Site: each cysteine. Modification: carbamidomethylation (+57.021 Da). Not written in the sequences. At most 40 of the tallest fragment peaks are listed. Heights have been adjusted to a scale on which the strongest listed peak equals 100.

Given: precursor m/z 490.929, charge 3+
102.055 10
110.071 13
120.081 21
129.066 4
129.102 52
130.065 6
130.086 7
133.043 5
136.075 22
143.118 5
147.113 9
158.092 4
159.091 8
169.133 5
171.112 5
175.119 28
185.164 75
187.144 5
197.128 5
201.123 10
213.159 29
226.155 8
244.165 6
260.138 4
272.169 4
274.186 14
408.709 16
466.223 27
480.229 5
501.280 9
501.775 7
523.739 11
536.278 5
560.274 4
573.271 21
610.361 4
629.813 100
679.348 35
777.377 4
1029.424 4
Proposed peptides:
* IVLVDDRECPVR 99%
Modified residues: only the fixed ones | Theoretical neutral mass: 1469.7660 Da | Intensity explained: 62% | Bonds covered: 8 of 11 | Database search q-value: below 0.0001 | Source protein: Phosphoribosylformylglycinamidine synthase (PFAS, O15067) | Residues: 598-609 | Species: Homo sapiens | Precursor neutral mass: 1469.765 Da | Order taken from the database: R7-P10
Fragment ions:
102.055 10 E immonium
110.071 13 ?
120.081 21 ?
129.066 4 ?
129.102 52 ?
130.065 6 ?
130.086 7 ?
133.043 5 C(cam) immonium
136.075 22 ?
143.118 5 ?
147.113 9 ?
158.092 4 y1-NH3+
159.091 8 ?
169.133 5 internal-PV-CO
171.112 5 ?
175.119 28 y1+
185.164 75 a2+
187.144 5 ?
197.128 5 internal-PV
201.123 10 ?
213.159 29 b2+
226.155 8 ?
244.165 6 ?
260.138 4 ?
272.169 4 ?
274.186 14 y2+
408.709 16 y6++
466.223 27 y7++
480.229 5 ?
501.280 9 ?
501.775 7 ?
523.739 11 y8++
536.278 5 ?
560.274 4 ?
573.271 21 y9++
610.361 4 ?
629.813 100 y10++
679.348 35 y11++
777.377 4 ?
1029.424 4 ?

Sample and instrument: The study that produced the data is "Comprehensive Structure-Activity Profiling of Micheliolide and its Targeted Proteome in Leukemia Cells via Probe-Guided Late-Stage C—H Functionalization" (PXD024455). Organism(s): Homo sapiens. Recorded for this sample: strain: M9-ENL1; material: cell lysate; extract: neutravidin pull-down with biotinylated micheliolide probe. The digestion used trypsin. The fragmentation method was HCD, and the measurements were made on Q Exactive Plus.